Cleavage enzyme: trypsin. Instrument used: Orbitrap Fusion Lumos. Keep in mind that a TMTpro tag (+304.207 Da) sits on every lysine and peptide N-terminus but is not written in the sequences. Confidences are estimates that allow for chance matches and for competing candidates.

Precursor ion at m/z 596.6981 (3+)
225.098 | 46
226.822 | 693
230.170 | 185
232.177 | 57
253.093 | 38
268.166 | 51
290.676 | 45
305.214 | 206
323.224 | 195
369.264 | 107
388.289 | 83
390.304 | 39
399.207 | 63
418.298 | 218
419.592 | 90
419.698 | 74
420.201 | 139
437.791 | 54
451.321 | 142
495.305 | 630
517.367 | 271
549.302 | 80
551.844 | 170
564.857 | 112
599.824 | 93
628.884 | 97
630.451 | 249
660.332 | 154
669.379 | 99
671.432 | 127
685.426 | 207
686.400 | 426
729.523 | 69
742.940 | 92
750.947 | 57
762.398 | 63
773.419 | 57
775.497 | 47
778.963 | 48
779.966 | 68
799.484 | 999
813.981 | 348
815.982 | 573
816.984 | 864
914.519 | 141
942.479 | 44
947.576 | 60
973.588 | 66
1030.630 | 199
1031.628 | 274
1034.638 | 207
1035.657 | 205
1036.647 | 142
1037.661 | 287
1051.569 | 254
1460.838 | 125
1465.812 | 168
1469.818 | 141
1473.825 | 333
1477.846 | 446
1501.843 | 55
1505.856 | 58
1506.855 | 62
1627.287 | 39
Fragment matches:
mz,ion
268.166,int LPG
305.214,intact tag
369.264,b1++
399.207,int PGLM
437.791,b2++
495.305,b3++
551.844,b4++
628.884,b6++
669.379,y6-NH3
685.426,b7++
686.400,y6
750.947,b8++
799.484,y7
914.519,y8
1051.569,y9
ID: KHDLPGLMLR (confidence 99%)
Elemental formula: C68[13C]14H140N18[15N]4O19S
Calculated monoisotopic mass: 1787.0737 Da
Error: -0.7 ppm
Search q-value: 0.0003
Observed mass: 1787.072 Da